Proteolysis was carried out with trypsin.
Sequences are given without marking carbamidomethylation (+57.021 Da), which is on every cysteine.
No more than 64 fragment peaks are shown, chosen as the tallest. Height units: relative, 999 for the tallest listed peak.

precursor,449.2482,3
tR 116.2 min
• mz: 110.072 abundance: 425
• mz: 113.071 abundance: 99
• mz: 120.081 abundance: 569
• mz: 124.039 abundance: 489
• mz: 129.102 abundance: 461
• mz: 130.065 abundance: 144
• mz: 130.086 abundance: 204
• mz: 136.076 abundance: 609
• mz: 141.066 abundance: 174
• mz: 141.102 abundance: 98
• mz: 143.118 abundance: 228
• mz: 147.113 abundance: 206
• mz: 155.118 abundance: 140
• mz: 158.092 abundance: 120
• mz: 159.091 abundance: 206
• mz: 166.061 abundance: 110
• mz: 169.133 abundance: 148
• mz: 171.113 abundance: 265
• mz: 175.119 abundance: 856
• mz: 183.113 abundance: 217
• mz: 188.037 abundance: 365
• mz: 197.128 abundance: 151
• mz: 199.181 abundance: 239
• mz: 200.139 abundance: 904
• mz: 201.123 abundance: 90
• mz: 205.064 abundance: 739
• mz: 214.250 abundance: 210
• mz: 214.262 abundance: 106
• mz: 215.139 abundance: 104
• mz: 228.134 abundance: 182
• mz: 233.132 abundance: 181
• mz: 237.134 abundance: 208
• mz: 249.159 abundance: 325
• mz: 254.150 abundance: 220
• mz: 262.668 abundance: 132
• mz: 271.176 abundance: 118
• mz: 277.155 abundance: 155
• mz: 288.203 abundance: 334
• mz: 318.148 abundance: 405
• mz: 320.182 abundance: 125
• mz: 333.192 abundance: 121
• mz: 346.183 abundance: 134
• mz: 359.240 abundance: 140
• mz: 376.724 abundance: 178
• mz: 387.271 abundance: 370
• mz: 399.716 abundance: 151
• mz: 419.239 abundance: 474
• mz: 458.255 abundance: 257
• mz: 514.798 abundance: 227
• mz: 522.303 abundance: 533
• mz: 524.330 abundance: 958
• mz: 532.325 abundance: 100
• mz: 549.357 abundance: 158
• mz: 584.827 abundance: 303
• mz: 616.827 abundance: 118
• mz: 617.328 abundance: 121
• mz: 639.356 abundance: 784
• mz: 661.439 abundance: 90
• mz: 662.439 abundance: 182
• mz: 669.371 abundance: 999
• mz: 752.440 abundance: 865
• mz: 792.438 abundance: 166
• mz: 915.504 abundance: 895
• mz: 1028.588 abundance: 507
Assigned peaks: 175.119 (y(1)); 288.203 (y(2)); 387.271 (y(3)); 524.330 (y(4)); 262.668 (y(4)++); 639.356 (y(5)); 320.182 (y(5)++); 752.440 (y(6)); 376.724 (y(6)++); 915.504 (y(7)); 458.255 (y(7)++); 1028.588 (y(8)); 514.798 (y(8)++); 616.827 (y(10)++); 171.113 (b(2)); 318.148 (b(3)); 158.092 (y(1)-NH3); 271.176 (y(2)-NH3); 584.827 (y(10)-CH4SO++); 254.150 (b(3)-CH4SO); 143.118 (a(2)); 205.064 (GM(+15.99) internal); 237.134 (HV internal); 249.159 (LY-CO internal); 277.155 (LY internal); 110.072 (Imm-H); 136.076 (Imm-Y); 617.328 (y(10)++ isotope)
Candidate: IGM(+15.99)LYLDHVLR
Confidence: confident
Chemical formula: C61H100N16O16S
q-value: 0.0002